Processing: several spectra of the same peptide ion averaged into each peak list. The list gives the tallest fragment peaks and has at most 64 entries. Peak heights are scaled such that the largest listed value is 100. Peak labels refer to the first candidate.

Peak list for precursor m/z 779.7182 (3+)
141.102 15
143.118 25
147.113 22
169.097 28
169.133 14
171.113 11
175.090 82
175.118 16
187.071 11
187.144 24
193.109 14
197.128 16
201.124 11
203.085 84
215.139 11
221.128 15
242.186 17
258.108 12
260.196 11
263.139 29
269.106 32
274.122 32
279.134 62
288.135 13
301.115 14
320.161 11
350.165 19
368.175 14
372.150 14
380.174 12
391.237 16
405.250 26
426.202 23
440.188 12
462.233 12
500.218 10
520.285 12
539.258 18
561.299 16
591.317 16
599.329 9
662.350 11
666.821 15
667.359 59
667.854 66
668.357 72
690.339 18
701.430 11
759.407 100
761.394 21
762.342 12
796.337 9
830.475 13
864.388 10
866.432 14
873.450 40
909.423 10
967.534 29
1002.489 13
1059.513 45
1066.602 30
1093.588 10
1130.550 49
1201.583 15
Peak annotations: 147.113: y1 | 260.196: y2 | 391.237: y3 | 520.285: y4 | 591.317: y5 | 662.350: y6 | 759.407: y7 | 873.450: y8 | 1002.489: y9 | 1059.513: y10 | 1130.550: y11 | 1201.583: y12 | 666.821: y13++ | 242.186: y2-H2O | 258.108: internal AGE | 274.122: internal MAA | 301.115: internal GEN | 372.150: internal AGEN | 500.218: internal PAAEM
Peptide call: NFVLM(+15.99)QQKMAAGENPAAEMIK
Assignment confidence: moderate, 70%
Alternatives: NFVLMQQKM(+15.99)AAGENPAAEMIK, very weak, 30%
The fragments leave the site open.
Protein's organism: Escherichia coli

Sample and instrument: The origin of the sample is Escherichia coli. The spectra were recorded with HCD fragmentation.